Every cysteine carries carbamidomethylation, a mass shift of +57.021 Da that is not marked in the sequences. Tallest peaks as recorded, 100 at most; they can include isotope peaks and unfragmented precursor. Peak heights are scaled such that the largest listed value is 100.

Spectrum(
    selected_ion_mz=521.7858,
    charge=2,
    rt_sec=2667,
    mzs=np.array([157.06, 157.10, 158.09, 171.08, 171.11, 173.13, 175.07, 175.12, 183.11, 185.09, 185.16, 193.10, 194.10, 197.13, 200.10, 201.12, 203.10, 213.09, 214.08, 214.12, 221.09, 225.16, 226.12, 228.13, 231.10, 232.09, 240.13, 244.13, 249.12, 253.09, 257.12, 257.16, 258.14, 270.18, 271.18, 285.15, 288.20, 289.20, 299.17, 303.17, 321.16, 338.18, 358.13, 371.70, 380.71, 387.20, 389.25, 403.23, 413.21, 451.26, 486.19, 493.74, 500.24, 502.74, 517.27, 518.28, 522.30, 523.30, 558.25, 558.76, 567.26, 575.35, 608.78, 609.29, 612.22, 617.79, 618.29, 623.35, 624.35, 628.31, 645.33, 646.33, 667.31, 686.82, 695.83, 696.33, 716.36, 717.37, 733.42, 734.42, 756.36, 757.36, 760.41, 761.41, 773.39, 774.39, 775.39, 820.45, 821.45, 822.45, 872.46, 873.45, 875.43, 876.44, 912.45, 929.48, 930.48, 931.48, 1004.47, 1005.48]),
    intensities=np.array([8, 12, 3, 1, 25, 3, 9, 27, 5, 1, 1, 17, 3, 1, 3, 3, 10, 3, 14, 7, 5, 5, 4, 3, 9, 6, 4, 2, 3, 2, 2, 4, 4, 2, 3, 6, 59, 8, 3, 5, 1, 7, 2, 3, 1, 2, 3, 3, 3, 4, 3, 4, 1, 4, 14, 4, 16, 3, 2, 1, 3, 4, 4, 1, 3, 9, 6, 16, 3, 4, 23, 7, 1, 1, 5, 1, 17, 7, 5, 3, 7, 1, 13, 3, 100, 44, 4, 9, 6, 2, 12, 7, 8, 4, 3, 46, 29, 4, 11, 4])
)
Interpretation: IGVGAQNDIR
Posterior probability: 99%
Also possible: none found
Modified residues: none; Chemical formula: C43H75N15O15; Theoretical neutral mass: 1041.5567 Da; Bond coverage: 9 of 9; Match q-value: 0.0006; Measured neutral mass: 1041.557 Da; Order not fixed by the main ion series: none
Peak identities: 157.10 -> int GV, 158.09 -> y1-NH3, 171.11 -> b2, 175.12 -> y1, 200.10 -> int AQ, 214.12 -> int GVG, 228.13 -> int VGA, 257.12 -> int GAQ, 270.18 -> b3, 271.18 -> y2-NH3, 285.15 -> int GVGA, 288.20 -> y2, 289.20 -> y2 M+1, 358.13 -> int QND, 387.20 -> y7++, 403.23 -> y3, 500.24 -> y4-NH3, 517.27 -> y4, 518.28 -> y4 M+1, 628.31 -> y5-NH3, 645.33 -> y5, 646.33 -> y5 M+1, 716.36 -> y6, 717.37 -> y6 M+1, 756.36 -> y7-NH3, 757.36 -> y7-NH3 M+1, 773.39 -> y7, 774.39 -> y7 M+1, 775.39 -> y7 M+2, 872.46 -> y8, 873.45 -> y8 M+1, 912.45 -> y9-NH3, 929.48 -> y9, 930.48 -> y9 M+1, 931.48 -> y9 M+2

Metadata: The digestion used trypsin. MS instrument: Q Exactive.